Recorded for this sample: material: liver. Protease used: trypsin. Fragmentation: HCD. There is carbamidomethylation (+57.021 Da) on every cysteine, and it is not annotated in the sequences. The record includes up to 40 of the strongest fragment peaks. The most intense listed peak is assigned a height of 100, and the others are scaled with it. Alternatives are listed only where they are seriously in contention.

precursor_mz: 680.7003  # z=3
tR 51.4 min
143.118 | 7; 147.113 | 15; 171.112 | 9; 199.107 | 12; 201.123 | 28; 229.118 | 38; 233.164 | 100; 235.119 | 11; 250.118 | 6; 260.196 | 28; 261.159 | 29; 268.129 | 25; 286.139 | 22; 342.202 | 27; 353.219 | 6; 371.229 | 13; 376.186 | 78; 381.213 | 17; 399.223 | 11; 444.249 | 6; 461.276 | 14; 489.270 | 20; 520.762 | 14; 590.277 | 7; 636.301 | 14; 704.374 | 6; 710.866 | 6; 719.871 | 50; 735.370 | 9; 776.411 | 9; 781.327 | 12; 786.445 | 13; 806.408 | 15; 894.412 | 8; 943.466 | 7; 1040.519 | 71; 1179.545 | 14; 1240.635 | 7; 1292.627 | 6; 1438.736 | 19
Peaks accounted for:
147.113  y1 +K
260.196  y2 +I
268.129  y4^2 +CD
636.301  y5 +T
735.370  y6 +V
806.408  y7 +A
943.466  y8 +H
1040.519  y9 +P
520.762  y9^2
1240.635  y11 +SL
1438.736  y13 +PT
719.871  y13^2
776.411  y14^2 +L
261.159  b2 +FI
376.186  b3 +D
489.270  b4 +L
710.866  y13-H2O^2
233.164  a2
461.276  a4
143.118  AV-CO internal
171.112  AV internal
199.107  PT internal
201.123  SL internal
229.118  ID internal
235.119  PH internal
286.139  PTS internal
342.202  IDL internal
399.223  LPTS internal
Proposed peptide: FIDLLPTSLPHAVTCDIK
Assignment confidence: firm, 99%
Modified residues: only the fixed ones
Monoisotopic mass: 2039.0761 Da
Backbone bonds with an ion: 13 of 17
Order not shown by the fragments: F1-I2, P6-T7, S8-L9, C15-D16